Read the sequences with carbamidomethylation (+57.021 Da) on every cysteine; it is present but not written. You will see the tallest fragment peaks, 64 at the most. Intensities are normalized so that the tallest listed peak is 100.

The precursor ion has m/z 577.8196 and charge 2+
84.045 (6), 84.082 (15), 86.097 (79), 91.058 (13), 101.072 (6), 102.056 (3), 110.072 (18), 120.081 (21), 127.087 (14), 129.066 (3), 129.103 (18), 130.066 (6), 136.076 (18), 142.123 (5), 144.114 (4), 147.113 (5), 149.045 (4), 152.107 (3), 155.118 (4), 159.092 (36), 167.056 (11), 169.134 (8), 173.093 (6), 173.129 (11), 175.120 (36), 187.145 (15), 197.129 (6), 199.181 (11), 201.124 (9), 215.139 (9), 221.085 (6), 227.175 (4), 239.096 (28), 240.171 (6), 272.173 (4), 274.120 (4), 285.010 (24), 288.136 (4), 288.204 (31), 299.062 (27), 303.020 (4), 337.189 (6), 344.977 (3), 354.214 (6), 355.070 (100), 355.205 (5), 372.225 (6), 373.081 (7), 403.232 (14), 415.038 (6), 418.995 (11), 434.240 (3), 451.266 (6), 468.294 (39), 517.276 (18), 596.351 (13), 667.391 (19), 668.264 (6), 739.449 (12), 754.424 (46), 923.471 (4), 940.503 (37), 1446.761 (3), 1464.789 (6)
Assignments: 84.045: imm(Q-NH3) | 86.097: imm(L/I) | 101.072: imm(Q) | 159.092: imm(W) | 175.120: y1 | 187.145: a2 | 197.129: b2-H2O | 215.139: b2 | 354.214: y3-NH3 | 451.266: y4-NH3 | 468.294: y4 | 596.351: y5 | 667.391: y6 | 754.424: y7 | 923.471: y8-NH3 | 940.503: y8
ID: LTWSAQPPVR, 99%
Modifications: none
Formula: C53H83N15O14
Calculated monoisotopic mass: 1153.6244 Da
Share of listed intensity explained: 39%
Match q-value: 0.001
Taxon: Enterobacter cloacae
Measured neutral mass: 1153.625 Da
Stretches of unproven order: L1-T2, P7-V9

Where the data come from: Sample from Enterobacter cloacae. Sample details: strain: ATCC 23355; material: cell lysate; extract: streptavidin enrichment of click-labelled proteins. Digestion was done with trypsin. Which instrument? Q Exactive Plus. The software merged each recognised isotope cluster into one peak at charge 1.